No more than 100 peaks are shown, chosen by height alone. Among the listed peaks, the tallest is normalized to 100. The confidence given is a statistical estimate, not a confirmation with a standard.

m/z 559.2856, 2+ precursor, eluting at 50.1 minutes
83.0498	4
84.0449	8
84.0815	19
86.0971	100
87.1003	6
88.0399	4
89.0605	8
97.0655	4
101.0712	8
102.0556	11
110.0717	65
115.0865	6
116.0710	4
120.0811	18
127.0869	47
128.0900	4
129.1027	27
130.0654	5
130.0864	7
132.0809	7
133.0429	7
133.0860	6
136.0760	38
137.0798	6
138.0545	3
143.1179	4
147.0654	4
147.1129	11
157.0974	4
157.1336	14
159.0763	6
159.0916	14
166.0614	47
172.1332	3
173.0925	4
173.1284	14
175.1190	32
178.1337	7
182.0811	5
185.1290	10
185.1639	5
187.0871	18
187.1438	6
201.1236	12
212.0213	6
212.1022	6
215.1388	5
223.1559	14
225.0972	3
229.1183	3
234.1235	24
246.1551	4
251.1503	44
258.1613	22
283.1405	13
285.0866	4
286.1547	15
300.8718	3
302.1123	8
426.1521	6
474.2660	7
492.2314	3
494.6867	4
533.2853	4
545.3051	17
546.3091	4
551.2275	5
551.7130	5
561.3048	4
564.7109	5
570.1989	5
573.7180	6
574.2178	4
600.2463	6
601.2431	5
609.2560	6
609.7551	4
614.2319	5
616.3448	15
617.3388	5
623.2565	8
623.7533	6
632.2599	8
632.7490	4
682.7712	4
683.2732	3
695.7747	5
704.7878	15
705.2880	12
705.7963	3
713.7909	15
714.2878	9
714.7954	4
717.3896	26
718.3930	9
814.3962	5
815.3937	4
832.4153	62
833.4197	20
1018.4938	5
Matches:
* VWDTAAALN[Deamidated]R - very strong
Modified residues: deamidation on N9
Elemental formula: C49H76N14O16
Explained intensity: 31%
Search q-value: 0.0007
Order not fixed by the main ion series: A7-N9
Fragment assignments:
immonium L/I 86.0971
y8+ 832.4153
y1+ 175.1190
y7+ 717.3896
a2+ 258.1613
y8+ isotope 833.4197
y5+ 545.3051
y6+ 616.3448
b2+ 286.1547
immonium W 159.0916
y7+ isotope 718.3930
y4+ 474.2660
immonium L/I isotope 87.1003
y8-H2O+ 814.3962
y9+ 1018.4938
immonium D 88.0399
y5+ isotope 546.3091
y8-H2O+ isotope 815.3937

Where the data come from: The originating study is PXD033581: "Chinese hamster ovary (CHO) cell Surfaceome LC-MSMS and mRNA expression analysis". The biological material was derived from Cricetulus griseus. Sample conditions: strain: CHO cells; material: cells; extract: cell surface capture N-glycopeptides (biotin hydrazide, streptavidin, PNGaseF release). Peptides were generated by digestion with trypsin. The peptides were measured on Q Exactive HF-X.